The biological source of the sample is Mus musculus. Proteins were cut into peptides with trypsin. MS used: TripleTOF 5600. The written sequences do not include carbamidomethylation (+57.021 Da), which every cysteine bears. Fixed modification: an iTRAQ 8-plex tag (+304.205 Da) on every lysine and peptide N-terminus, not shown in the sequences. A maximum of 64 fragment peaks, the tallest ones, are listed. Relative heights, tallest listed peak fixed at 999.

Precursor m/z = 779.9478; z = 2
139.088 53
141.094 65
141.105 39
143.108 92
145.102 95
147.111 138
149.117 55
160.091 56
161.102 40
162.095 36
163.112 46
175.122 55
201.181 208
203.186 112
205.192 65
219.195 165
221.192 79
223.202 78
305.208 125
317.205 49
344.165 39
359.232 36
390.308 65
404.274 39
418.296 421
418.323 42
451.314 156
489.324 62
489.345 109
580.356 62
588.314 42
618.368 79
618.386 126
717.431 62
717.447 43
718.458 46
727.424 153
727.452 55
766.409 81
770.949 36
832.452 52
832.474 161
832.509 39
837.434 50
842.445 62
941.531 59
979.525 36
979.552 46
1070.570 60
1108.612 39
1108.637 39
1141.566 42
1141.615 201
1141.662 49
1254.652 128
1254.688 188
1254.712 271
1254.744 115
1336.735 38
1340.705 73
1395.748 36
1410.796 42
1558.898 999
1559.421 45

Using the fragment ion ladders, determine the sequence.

Precursor m/z 779.9478, charge 2+, neutral mass 1557.881 Da.

y series from the C-terminal end, starting value H2O + H+ (19.018):
y1 451.314: +432.296 = K(+304.21)
y2 580.356: +129.042 = E
y3 727.424: +147.068 = F
y4 842.445: +115.021 = D
y5 941.531: +99.086 = V
y6 1070.570: +129.039 = E
y7 1141.615: +71.045 = A
Whole peptide (MH+) minus the last y ion: 417.27 = L/I with the terminal +304.21

Stepping through the b ions from the N-terminus, beginning from a proton (1.007):
b1 418.296: +417.289 = L/I with the terminal +304.21
b3 618.368: +200.072 = a gap (could be A + E, in either order)
b4 717.447: +99.079 = V
b5 832.474: +115.027 = D
b6 979.552: +147.078 = F
Interval from the last b ion to the full peptide (MH+ less H2O): 561.33 = a gap (could be E + K(+304.21), in either order)

The matching sequence is IAEVDFEK, which has a calculated mass of 1557.886 Da. The masses do not tell L from I, so that choice is not read from the ladders.

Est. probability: 0.99
Fragment annotation:
451.314 y1
580.356 y2
727.424 y3
842.445 y4
941.531 y5
1070.570 y6
1141.615 y7
418.296 b1
618.368 b3
717.447 b4
832.474 b5
979.552 b6
390.308 a1
770.949 prec-H2O++
1558.898 prec